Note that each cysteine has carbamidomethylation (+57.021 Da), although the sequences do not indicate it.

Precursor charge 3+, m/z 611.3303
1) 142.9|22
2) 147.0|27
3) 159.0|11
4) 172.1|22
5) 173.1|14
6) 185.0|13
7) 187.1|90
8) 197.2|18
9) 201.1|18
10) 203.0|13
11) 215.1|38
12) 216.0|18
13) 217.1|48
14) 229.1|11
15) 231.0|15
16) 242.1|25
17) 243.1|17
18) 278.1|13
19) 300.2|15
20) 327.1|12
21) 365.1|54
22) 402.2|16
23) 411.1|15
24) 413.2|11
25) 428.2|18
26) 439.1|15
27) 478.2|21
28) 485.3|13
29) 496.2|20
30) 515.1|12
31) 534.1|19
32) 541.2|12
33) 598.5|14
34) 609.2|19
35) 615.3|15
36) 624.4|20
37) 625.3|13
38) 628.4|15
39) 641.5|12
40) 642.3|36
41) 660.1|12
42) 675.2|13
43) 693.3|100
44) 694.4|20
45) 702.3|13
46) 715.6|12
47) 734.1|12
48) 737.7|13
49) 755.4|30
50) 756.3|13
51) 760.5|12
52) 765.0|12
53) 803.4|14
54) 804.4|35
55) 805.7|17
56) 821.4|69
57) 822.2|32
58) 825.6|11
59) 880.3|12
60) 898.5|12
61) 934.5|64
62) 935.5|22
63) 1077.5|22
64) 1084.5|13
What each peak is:
147.0 y1
278.1 y2
365.1 y3
478.2 y4
693.3 y6
821.4 y7
934.5 y8
1077.5 y9
215.1 b2
642.3 b6
755.4 b7
898.5 b8
803.4 y7-H2O
804.4 y7-NH3
496.2 b5-NH3
187.1 a2
485.3 a5
694.4 y6 13C
756.3 b7 13C
822.2 y7 13C
935.5 y8 13C
Peptide: TLQGLEIE[+14.0157]LQSQLSMK
Certainty: 0.45
Could also be: TIQGLEIE[+14.0157]LQSQLSMK (0.45)
Mass alone cannot separate the I and L versions.
Observed mass: 1830.969 Da

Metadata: Taxonomy: Homo sapiens. Experimental condition: material: cervical cytology cells (ThinPrep liquid-based sample); method: Orbitrap Fusion, DDA. Digestion enzyme: trypsin. Low-resolution MS/MS; allow 0.5 m/z on fragment masses.